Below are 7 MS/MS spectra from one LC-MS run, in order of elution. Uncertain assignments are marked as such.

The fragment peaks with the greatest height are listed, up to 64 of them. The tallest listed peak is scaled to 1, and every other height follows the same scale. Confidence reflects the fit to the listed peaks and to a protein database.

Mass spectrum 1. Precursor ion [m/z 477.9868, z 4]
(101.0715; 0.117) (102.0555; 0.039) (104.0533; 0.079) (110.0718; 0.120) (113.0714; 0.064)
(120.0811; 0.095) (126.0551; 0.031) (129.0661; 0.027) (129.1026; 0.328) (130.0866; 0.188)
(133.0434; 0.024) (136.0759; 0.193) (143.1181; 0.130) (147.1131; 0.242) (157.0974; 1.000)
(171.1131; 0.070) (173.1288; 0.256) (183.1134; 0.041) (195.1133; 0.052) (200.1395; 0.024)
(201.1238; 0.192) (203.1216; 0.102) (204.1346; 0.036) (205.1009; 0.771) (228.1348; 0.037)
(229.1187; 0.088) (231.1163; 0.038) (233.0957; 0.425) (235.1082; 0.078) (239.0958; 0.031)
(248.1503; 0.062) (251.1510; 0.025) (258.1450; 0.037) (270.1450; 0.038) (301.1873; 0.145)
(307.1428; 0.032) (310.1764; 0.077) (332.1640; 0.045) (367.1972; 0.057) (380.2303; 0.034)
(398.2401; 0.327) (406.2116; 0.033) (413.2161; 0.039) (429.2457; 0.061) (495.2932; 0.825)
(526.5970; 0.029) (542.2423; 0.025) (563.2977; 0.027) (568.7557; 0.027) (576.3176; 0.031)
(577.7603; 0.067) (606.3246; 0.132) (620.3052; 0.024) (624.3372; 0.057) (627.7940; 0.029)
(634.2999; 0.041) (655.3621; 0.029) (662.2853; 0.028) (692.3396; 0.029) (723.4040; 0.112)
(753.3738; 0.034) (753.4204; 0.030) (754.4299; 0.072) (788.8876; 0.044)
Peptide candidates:
* TMVAGC[+57.0215]GKRDHASNIYK selected as M+1 (90%)
Taxon: Mus musculus
Precursor neutral mass: 1907.918 Da (M+1 peak)
Residues whose order the peaks leave open: T1-M2, G5-A12, S13-I15
Peak assignments:
205.1009 → a2
233.0957 → b2
129.1026 → y1-H2O
147.1131 → y1
136.0759 → imm(Y)
130.0866 → y1-NH3
606.3246 → y5-H2O
110.0718 → imm(H)
104.0533 → imm(M)
310.1764 → y2
624.3372 → y5
332.1640 → b3
788.8876 → y14 2+
228.1348 → internal VAG
753.3738 → y13 2+
133.0434 → imm(C(cam))

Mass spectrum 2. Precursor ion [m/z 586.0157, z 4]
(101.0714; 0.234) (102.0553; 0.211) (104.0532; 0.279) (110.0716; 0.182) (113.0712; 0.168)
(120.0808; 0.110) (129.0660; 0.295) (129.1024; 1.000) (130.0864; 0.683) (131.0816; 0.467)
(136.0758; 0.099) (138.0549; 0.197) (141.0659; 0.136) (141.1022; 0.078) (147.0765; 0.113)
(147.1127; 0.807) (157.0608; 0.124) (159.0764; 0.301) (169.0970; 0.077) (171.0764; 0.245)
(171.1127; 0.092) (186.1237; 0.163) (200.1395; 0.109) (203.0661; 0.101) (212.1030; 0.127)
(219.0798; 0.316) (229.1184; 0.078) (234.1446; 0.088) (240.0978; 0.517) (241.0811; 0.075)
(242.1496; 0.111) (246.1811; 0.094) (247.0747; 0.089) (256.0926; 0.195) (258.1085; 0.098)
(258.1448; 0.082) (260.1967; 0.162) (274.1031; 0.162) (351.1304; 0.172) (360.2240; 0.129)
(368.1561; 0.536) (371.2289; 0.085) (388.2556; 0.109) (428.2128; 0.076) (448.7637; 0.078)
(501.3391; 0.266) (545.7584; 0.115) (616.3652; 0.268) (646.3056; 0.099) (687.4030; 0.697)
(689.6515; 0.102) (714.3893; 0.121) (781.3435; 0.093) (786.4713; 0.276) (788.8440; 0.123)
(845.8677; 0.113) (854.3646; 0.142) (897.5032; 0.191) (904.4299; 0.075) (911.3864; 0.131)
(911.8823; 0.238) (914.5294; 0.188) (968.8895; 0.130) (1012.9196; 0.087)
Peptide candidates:
* ASDMETDRLSGSPAC[+57.0215]RMDNVK selected as M+1 (90%)
Taxon: Mus musculus
Precursor neutral mass: 2340.034 Da (M+1 peak)
Residues whose order the peaks leave open: A1-S2, M4-S12, P13-D18
Peak assignments:
129.1024 → y1-H2O
147.1127 → y1
130.0864 → y1-NH3
131.0816 → a2
159.0764 → b2
104.0532 → imm(M)
102.0553 → imm(E)
256.0926 → b3-H2O
274.1031 → b3
141.0659 → b2-H2O
360.2240 → y3
545.7584 → y9 2+
689.6515 → y18 3+
246.1811 → y2
258.1448 → internal LSG

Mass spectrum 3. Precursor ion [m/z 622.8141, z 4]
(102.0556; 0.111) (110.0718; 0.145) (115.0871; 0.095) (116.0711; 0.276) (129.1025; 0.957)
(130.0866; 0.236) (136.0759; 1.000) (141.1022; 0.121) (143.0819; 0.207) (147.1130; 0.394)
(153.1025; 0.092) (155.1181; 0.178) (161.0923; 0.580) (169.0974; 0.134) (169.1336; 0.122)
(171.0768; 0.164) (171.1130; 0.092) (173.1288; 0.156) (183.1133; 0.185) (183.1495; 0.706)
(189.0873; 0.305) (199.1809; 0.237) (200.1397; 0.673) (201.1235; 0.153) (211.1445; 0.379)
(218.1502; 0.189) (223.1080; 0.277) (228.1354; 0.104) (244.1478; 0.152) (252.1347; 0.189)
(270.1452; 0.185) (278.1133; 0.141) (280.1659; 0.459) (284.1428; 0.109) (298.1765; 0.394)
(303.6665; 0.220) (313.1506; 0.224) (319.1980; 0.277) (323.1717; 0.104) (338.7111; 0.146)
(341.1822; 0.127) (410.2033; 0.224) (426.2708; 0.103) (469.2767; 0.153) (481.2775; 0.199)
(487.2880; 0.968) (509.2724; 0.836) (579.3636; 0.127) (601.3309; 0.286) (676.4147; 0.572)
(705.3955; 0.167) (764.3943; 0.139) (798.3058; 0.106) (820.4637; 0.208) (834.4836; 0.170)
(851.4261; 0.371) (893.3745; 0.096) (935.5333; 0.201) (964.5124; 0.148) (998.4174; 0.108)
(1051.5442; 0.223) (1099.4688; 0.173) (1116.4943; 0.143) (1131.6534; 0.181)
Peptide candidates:
* TSEANH[+57.0215]DSSLKPLSISYNPATAK (45%)
* TSE[+57.0215]ANHDSSLKPLSISYNPATAK (10%)
* TSEANHD[+57.0215]SSLKPLSISYNPATAK (10%)
Precursor neutral mass: 2487.227 Da
Peak assignments (best match):
136.0759 → imm(Y)
487.2880 → y5
129.1025 → y1-H2O
200.1397 → y2-H2O
161.0923 → a2
280.1659 → internal PLS-H2O
147.1130 → y1
298.1765 → internal PLS
851.4261 → y8
189.0873 → b2
601.3309 → y6
319.1980 → y3
130.0866 → y1-NH3
1051.5442 → y10
218.1502 → y2
252.1347 → internal PAT-H2O
270.1452 → internal PAT
1099.4688 → b10
171.0768 → b2-H2O
201.1235 → y2-NH3
469.2767 → y5-H2O
244.1478 → y5 2+
964.5124 → y9
110.0718 → imm(H)
764.3943 → y7
341.1822 → internal PATA
102.0556 → imm(E)
426.2708 → internal SLKP

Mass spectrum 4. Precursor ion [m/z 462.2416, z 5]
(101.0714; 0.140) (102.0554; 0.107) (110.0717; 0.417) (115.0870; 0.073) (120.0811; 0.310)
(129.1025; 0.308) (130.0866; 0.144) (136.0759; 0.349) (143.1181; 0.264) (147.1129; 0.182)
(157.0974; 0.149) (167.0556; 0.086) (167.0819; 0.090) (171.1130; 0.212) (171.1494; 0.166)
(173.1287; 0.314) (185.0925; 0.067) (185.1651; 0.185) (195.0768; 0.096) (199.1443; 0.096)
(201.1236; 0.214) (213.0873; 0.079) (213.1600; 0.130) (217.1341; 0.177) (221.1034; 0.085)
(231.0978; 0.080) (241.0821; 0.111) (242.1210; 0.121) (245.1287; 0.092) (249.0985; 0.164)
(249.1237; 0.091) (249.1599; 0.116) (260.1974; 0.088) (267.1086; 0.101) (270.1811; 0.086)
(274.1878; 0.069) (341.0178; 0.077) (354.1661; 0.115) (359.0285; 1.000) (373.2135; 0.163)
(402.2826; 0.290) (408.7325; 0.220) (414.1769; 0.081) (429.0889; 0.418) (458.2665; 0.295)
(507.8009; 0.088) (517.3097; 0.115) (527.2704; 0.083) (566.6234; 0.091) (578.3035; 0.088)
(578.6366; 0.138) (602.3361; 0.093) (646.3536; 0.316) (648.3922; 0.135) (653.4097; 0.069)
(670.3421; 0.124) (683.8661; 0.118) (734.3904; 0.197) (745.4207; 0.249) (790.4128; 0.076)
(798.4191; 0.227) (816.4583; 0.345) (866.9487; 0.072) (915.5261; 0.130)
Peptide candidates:
* ISPFEHQTYC[+57.0215]QRTLREIK selected as M+1 (99%)
Precursor neutral mass: 2306.172 Da (M+1 peak)
Residues whose order the peaks leave open: I1-S2, F4-E5, C10-E16
Peak assignments:
110.0717 → imm(H)
136.0759 → imm(Y)
173.1287 → a2
120.0811 → imm(F)
129.1025 → y1-H2O
798.4191 → y12 2+
201.1236 → b2
734.3904 → y11 2+
147.1129 → y1
130.0866 → y1-NH3
101.0714 → imm(Q)
578.6366 → y13 3+ M+1
670.3421 → y15 3+
683.8661 → y10 2+
102.0554 → imm(E)
602.3361 → y9 2+
260.1974 → y2
578.3035 → y13 3+
270.1811 → a3
414.1769 → internal FEH
866.9487 → y13 2+

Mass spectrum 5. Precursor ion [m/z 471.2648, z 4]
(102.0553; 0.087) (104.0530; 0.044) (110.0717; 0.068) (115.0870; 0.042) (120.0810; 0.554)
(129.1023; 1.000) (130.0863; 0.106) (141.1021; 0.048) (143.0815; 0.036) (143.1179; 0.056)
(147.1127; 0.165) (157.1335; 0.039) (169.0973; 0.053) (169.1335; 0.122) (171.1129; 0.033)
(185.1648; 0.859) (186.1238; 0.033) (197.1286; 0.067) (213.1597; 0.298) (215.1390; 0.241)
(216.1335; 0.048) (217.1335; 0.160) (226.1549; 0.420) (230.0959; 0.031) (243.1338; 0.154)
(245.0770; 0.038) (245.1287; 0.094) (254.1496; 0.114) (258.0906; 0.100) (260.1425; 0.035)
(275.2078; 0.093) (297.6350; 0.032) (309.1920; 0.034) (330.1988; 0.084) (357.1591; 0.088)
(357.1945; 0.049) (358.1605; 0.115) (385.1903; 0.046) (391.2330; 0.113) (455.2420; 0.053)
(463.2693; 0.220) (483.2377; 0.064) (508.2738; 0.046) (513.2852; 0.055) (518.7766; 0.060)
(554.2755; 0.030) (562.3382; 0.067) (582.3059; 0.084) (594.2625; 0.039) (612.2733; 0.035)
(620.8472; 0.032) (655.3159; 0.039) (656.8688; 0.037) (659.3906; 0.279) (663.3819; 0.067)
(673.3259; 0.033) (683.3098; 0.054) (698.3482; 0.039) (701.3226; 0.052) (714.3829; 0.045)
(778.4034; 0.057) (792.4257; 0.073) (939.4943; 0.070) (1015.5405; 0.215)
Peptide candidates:
* LVIEDAPKPC[+57.0215]VPVGMKK selected as M+1 (99%)
Taxon: Mus musculus
Precursor neutral mass: 1881.030 Da (M+1 peak)
Residues whose order the peaks leave open: L1-V2, E4-A6, P7-K8, P9-V11, G14-M15
Peak assignments:
129.1023 → y1-H2O
185.1648 → a2
213.1597 → b2
659.3906 → y6
463.2693 → y4
1015.5405 → y9
147.1127 → y1
358.1605 → internal IED
254.1496 → internal PVG
130.0863 → y1-NH3
275.2078 → y2
357.1591 → internal PC[+57.0215]V
102.0553 → imm(E)
582.3059 → internal PKPC[+57.0215]V
330.1988 → y6 2+
562.3382 → y5
483.2377 → internal PKPC[+57.0215]
778.4034 → y14 2+
513.2852 → internal PVGMK
508.2738 → y9 2+
385.1903 → internal PVGM
104.0530 → imm(M)
620.8472 → y11 2+

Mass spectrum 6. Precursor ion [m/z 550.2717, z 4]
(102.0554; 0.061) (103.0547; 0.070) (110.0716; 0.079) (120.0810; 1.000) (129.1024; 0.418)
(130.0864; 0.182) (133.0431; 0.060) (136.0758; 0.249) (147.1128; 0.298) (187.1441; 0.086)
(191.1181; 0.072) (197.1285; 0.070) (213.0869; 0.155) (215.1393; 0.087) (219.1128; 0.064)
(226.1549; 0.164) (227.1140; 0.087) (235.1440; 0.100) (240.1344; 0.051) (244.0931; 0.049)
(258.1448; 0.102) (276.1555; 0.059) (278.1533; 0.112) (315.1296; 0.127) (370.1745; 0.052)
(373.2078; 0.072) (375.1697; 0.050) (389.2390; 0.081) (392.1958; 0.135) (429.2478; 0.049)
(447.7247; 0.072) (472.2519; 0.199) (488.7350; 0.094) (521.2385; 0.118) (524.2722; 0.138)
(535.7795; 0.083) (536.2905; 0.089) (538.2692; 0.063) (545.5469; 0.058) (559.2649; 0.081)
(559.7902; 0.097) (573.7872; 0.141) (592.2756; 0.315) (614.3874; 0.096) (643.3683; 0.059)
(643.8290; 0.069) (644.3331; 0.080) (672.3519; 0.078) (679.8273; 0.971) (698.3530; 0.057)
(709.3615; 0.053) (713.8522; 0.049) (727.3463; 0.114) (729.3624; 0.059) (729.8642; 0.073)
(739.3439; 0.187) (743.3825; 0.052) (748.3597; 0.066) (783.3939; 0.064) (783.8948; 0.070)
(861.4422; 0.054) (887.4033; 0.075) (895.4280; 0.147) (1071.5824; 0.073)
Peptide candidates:
* SRLDSRTC[+57.0215]VAPDVFAENMK selected as M+2 (99%)
Taxon: Mus musculus
Precursor neutral mass: 2197.058 Da (M+2 peak)
Residues whose order the peaks leave open: S1-D4, S5-C8, P11-D12
Peak assignments:
120.0810 → imm(F)
679.8273 → b12 2+
129.1024 → y1-H2O
592.2756 → y5
147.1128 → y1
472.2519 → b4
739.3439 → y6
130.0864 → y1-NH3
213.0869 → internal PD
573.7872 → b10 2+
392.1958 → y3
315.1296 → internal AEN
521.2385 → y4
278.1533 → y2
488.7350 → b8 2+
227.1140 → b2-NH3
729.8642 → b13 2+ M+1
191.1181 → internal FA-CO
219.1128 → internal FA
538.2692 → b9 2+
102.0554 → imm(E)
133.0431 → imm(C(cam))
729.3624 → b13 2+
698.3530 → b6-NH3
370.1745 → y6 2+
375.1697 → y3-NH3
244.0931 → internal EN

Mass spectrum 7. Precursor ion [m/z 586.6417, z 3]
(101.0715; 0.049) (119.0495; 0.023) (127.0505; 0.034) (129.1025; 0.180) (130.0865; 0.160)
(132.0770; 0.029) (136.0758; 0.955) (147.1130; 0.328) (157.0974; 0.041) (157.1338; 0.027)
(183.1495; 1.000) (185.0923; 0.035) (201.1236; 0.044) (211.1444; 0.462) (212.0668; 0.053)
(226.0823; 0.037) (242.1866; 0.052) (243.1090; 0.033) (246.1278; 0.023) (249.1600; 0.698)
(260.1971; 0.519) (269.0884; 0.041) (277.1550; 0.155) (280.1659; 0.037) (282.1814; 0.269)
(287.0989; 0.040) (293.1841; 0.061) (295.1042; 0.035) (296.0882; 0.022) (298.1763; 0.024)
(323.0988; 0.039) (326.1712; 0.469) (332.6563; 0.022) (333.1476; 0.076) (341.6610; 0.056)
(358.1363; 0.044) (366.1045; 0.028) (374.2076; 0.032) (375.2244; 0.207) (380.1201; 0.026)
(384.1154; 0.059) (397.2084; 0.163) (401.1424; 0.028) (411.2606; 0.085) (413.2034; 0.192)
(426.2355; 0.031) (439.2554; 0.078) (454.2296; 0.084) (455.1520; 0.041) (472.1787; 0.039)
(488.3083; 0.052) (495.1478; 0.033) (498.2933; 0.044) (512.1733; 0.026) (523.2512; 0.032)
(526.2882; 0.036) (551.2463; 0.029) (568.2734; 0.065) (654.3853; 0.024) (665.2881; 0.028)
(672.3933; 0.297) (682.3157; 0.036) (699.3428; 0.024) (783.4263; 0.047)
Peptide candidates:
* LYPIAN[+0.9840]GNNQSPIDIK (70%)
* LYPIANGN[+0.9840]NQSPIDIK (10%)
* LYPIANGNN[+0.9840]QSPIDIK (10%)
Taxon: Mus musculus
Precursor neutral mass: 1756.903 Da
Peak assignments (best match):
183.1495 → internal PI-CO
136.0758 → imm(Y)
249.1600 → a2
260.1971 → y2
326.1712 → internal PID
211.1444 → internal PI
147.1130 → y1
672.3933 → y6
282.1814 → internal PIA
375.2244 → y3
413.2034 → internal SPID
129.1025 → y1-H2O
397.2084 → internal PIAN[+0.9840]
130.0865 → y1-NH3
277.1550 → b2
454.2296 → internal PIAN[+0.9840]G
439.2554 → internal PIDI
568.2734 → internal PIAN[+0.9840]GN
293.1841 → y5 2+
488.3083 → y4
242.1866 → y2-H2O
101.0715 → imm(Q)
783.4263 → y7-NH3
358.1363 → internal AN[+0.9840]GN
157.0974 → internal SP-CO
287.0989 → internal N[+0.9840]GN
280.1659 → internal SPI-H2O
185.0923 → internal SP
243.1090 → internal NQ
374.2076 → b3
426.2355 → internal QSPI
401.1424 → internal N[+0.9840]GNN
654.3853 → y6-H2O
298.1763 → internal SPI

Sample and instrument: Taxonomy: Mus musculus. Recorded for this sample: fraction: SAX fraction pH 11. Cleaved with trypsin. Dissociation method: HCD.